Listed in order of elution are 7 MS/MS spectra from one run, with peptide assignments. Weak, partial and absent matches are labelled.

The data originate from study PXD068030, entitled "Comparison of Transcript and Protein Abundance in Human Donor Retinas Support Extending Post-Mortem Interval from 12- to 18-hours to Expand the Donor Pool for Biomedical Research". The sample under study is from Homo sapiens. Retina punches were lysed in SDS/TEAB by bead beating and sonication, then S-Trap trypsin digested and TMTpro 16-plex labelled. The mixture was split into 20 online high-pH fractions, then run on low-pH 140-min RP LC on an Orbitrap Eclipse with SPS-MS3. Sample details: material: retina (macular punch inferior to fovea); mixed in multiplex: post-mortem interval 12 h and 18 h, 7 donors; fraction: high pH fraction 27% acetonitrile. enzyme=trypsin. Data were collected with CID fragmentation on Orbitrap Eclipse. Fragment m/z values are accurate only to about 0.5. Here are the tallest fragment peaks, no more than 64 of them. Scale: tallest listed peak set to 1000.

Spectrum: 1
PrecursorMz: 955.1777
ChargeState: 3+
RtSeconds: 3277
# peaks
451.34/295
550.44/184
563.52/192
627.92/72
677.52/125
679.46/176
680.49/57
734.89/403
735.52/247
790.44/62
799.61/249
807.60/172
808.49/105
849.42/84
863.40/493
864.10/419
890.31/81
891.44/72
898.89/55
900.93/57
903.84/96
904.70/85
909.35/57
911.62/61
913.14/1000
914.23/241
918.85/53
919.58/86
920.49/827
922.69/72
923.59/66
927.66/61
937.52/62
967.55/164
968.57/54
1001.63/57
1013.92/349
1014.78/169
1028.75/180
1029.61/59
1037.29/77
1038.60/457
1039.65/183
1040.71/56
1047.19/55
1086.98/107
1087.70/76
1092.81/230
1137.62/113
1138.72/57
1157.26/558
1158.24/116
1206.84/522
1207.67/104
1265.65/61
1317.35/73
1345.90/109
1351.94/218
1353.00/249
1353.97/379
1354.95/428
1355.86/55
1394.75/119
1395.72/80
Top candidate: [+304.2071]-WK[+304.2071]SDEVDEQVAC[+57.0215]QEVK[+304.2071] picked at isotope +1 [secure, 99%]
Fragment matches:
451.34	y1
550.44	y2
679.46	y3
807.60	y4
967.55	y5
1038.60	y6
1137.62	y7
1265.65	y8
1394.75	y9
563.52	b4 2+
627.92	b5 2+
1353.97	b6
677.52	b6 2+
734.89	b7 2+
799.61	b8 2+
863.40	b9 2+
913.14	b10 2+
1028.75	b12 2+
1092.81	b13 2+
1157.26	b14 2+
1206.84	b15 2+
680.49	y3 13C
808.49	y4 13C
968.57	y5 13C
1039.65	y6 13C
1138.72	y7 13C
1395.72	y9 13C

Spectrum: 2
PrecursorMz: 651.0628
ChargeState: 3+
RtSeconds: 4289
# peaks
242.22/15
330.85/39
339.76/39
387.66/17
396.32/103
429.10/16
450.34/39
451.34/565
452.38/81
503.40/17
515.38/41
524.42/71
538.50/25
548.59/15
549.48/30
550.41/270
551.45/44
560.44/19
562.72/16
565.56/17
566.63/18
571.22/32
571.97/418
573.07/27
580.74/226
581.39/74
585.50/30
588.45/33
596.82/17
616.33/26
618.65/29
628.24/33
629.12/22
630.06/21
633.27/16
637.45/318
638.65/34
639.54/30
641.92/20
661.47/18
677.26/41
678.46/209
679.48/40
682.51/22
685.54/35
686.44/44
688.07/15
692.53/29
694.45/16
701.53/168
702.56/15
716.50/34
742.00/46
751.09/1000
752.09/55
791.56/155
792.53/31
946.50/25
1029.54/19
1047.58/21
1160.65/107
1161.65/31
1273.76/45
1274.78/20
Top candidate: [+304.2071]-ALVQN[+0.9840]DTLLQVK[+304.2071] [probable, 95%]
Fragment matches:
451.34	y1
550.41	y2
678.46	y3
339.76	y3 2+
791.56	y4
396.32	y4 2+
618.65	y8 2+
682.51	y9 2+
588.45	b3
716.50	b4
946.50	b6
1047.58	b7
524.42	b7 2+
1160.65	b8
580.74	b8 2+
1273.76	b9
637.45	b9 2+
701.53	b10 2+
751.09	b11 2+
515.38	b7-H2O 2+
571.97	b8-H2O 2+
692.53	b10-H2O 2+
742.00	b11-H2O 2+
452.38	y1 13C
551.45	y2 13C
679.48	y3 13C
792.53	y4 13C
1161.65	b8 13C
1274.78	b9 13C

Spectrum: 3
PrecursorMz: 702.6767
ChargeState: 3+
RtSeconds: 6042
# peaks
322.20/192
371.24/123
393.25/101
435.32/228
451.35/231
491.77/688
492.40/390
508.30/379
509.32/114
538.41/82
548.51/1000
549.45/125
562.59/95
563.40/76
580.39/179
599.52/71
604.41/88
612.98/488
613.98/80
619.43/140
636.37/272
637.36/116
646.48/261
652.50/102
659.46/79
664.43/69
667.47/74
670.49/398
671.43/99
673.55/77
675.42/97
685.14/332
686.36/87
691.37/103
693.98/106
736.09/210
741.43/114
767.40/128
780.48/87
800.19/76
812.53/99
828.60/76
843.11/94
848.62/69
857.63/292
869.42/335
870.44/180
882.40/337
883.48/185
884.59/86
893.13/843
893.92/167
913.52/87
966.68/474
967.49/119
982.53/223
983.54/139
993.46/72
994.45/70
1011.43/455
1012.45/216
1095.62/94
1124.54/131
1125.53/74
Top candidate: [+304.2071]-SDYAQLLEDMQN[+0.9840]AFR [probable, 95%]
Fragment matches:
322.20	y2
393.25	y3
508.30	y4
636.37	y5
767.40	y6
882.40	y7
1011.43	y8
1124.54	y9
619.43	y10 2+
741.43	b4
869.42	b5
982.53	b6
491.77	b6 2+
1095.62	b7
548.51	b7 2+
612.98	b8 2+
670.49	b9 2+
736.09	b10 2+
857.63	b12 2+
893.13	b13 2+
966.68	b14 2+
993.46	y8-H2O
848.62	b12-H2O 2+
509.32	y4 13C
637.36	y5 13C
870.44	b5 13C
883.48	y7 13C
983.54	b6 13C
1012.45	y8 13C
1125.53	y9 13C

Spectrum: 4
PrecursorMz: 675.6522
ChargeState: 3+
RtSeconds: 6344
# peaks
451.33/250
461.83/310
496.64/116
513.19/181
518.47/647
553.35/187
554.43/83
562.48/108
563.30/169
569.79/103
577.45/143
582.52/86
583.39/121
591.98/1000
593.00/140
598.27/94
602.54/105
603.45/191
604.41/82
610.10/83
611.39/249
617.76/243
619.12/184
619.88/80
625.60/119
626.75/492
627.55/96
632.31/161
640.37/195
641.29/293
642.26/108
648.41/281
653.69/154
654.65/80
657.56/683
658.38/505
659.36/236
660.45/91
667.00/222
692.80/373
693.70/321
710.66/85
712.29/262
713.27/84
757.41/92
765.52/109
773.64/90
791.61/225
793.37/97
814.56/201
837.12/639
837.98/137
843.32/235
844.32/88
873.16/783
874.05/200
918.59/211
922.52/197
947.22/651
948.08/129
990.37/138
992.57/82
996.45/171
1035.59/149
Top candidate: [+304.2071]-DYPLELFMAQC[+57.0215]YGN [probable, 90%]
Fragment matches:
513.19	y4
641.29	y5
712.29	y6
843.32	y7
990.37	y8
583.39	b2
793.37	b4
922.52	b5
1035.59	b6
591.98	b7 2+
657.56	b8 2+
692.80	b9 2+
837.12	b11 2+
918.59	b12 2+
947.22	b13 2+
642.26	y5 13C
713.27	y6 13C
844.32	y7 13C

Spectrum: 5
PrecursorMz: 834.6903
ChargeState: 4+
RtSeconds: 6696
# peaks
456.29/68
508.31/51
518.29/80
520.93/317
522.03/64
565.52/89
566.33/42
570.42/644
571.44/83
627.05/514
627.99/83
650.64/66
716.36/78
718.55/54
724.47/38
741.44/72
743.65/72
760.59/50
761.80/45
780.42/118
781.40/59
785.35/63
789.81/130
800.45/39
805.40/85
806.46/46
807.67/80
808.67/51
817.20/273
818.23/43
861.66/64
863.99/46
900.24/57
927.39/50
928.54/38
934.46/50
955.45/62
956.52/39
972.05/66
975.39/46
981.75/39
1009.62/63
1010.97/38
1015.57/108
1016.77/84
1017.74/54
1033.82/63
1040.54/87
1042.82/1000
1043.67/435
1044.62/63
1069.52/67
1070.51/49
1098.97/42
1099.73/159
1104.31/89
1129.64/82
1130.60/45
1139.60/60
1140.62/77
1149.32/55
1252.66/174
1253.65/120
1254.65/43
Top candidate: [+304.2071]-AFADAMEVIPSTLAEN[+0.9840]AGLNPISTVTELR [uncertain, 55%]; alternatively [+304.2071]-AFADAMEVIPSTLAENAGLN[+0.9840]PISTVTELR [outside chance, 25%]
The peaks do not settle the modification site.
Fragment matches, assuming the first:
518.29	y4
718.55	y6
805.40	y7
1015.57	y9
508.31	y9 2+
1129.64	y10
565.52	y10 2+
1042.82	y20 2+
780.42	b5
1040.54	b7
520.93	b7 2+
1139.60	b8
570.42	b8 2+
1252.66	b9
627.05	b9 2+
1104.31	b19 2+
781.40	b5 13C
806.46	y7 13C
1016.77	y9 13C
1130.60	y10 13C
1253.65	b9 13C

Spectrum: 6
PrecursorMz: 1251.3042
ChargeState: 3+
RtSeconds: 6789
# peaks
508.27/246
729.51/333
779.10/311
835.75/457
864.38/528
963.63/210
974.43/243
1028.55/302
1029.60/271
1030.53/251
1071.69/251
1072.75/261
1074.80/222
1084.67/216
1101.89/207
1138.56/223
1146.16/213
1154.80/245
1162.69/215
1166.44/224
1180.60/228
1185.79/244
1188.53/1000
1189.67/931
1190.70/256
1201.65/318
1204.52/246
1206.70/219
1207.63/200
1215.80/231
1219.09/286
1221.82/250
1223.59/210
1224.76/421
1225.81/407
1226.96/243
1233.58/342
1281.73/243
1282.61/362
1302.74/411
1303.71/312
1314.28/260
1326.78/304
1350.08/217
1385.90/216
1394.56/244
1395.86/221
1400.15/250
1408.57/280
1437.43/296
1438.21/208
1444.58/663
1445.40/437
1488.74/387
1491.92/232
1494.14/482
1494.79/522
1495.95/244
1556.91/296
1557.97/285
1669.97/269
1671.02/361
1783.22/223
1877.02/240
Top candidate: [+304.2071]-AGGLGINLATADVVILYDSDWNPQVDLQAM[+15.9949]DR picked at isotope +1 [probable, 90%]
Fragment matches:
508.27	y4
864.38	y7
1188.53	y10
1302.74	y11
1488.74	y12
1071.69	b9
729.51	b13 2+
1556.91	b14
779.10	b14 2+
1669.97	b15
835.75	b15 2+
1783.22	b16
1074.80	b19 2+
1282.61	b22 2+
1444.58	b25 2+
1138.56	y19-H2O 2+
1385.90	b24-H2O 2+
1189.67	y10 13C
1303.71	y11 13C
1557.97	b14 13C

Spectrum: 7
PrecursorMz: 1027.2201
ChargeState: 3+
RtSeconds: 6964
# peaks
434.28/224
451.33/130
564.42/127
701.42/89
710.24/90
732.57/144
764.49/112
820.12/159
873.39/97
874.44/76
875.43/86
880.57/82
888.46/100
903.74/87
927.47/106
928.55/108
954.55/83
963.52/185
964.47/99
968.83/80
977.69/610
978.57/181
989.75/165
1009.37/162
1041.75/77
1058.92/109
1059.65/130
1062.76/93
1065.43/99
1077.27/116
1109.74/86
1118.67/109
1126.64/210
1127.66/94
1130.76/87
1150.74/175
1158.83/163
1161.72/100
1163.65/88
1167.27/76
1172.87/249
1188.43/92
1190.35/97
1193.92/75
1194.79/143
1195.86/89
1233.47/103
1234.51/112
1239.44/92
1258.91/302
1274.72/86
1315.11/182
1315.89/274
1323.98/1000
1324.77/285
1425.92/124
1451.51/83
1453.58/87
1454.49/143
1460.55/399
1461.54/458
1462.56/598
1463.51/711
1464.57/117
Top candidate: [+304.2071]-EPGLFDVVIINDSLDQAYAELK[+304.2071] with a sodium ion in place of a proton (+21.982 Da) (unlocalised) [probable, 90%]
Fragment matches:
451.33	y1
564.42	y2
764.49	y4
927.47	y5
1126.64	y7
732.57	y10 2+
903.74	y13 2+
1190.35	y18 2+
1323.98	y21 2+
434.28	b1
701.42	b4
963.52	b6
1161.72	b8
1274.72	b9
977.69	b15 2+
1041.75	b16 2+
1077.27	b17 2+
1158.83	b18 2+
1193.92	b19 2+
1258.91	b20 2+
964.47	b6 13C
1127.66	y7 13C